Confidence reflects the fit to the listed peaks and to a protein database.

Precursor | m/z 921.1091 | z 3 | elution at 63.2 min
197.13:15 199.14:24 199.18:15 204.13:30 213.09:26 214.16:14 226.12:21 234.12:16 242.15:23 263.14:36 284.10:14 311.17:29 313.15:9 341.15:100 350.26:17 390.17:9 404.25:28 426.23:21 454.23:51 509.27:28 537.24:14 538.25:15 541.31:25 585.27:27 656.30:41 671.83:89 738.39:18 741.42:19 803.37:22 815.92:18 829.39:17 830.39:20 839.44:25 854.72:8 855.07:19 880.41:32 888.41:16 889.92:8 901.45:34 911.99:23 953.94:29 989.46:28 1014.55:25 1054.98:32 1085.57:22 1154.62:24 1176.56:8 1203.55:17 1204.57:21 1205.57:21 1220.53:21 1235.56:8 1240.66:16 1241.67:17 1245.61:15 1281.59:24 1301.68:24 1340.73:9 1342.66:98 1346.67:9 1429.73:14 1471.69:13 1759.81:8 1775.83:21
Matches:
- VVPDQLMAFGGSSEPC(+57.02)ALC(+57.02)SLHSIGK selected as M+1	0.90
PTMs: carbamidomethylation on C16 and carbamidomethylation on C19
Explained intensity: 52%
Interpreted peaks:
341.15,internal PDQ
1342.66,y12
671.83,y12^2
454.23,internal PDQL
656.30,internal PDQLMA
901.45,y8
880.41,y17^2
1054.98,y20^2
204.13,y2
953.94,y18^2
989.46,y19^2
404.25,y4
585.27,internal PDQLM
541.31,y5
1014.55,y9
1281.59,y24^2
199.14,b2
1085.57,y10
741.42,y7
1245.61,y11
1471.69,y13
1759.81,y17

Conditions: Derived from Homo sapiens. Sample conditions: strain: HCA2-hTert; material: primary fibroblasts; genotype: ATG5 knockout; treatment: heavy SILAC labeling (13C6 Arg, 13C6 Lys); time: 4 days of labeling; medium: SILAC MEM with 15% dialyzed FBS; setting: confluent quiescent culture; fraction: 6. The method of fragmentation was HCD.